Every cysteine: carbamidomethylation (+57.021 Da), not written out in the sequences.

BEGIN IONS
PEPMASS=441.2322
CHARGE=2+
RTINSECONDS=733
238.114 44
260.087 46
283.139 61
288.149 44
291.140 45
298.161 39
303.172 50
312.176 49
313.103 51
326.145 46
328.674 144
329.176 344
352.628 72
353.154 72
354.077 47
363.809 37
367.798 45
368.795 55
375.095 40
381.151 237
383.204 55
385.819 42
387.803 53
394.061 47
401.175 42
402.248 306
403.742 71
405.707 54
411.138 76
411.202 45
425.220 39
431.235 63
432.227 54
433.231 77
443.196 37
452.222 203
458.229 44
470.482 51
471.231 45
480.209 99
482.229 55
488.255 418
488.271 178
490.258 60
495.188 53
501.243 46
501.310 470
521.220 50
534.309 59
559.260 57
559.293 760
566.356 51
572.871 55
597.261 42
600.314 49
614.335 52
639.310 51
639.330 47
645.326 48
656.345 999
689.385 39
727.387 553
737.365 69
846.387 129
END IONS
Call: AGDHVVAGR
ID confidence: 0.98
Molecular formula: C36H60N14O12; Precursor mass error: -1.9 ppm; Observed mass: 880.450 Da; Residues whose order the peaks leave open: G2-H4, A7-R9
Labelled peaks:
- 303.172: y3
- 353.154: a4
- 381.151: b4
- 402.248: y4
- 405.707: y8++
- 432.227: p-H2O++
- 452.222: a5
- 480.209: b5
- 501.310: y5

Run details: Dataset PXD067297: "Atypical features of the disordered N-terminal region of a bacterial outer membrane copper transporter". The origin of the sample is Caulobacter vibrioides NA1000. Experimental condition: strain: NA1000; medium: PYE. For digestion, trypsin was used. Data acquired on timsTOF Pro.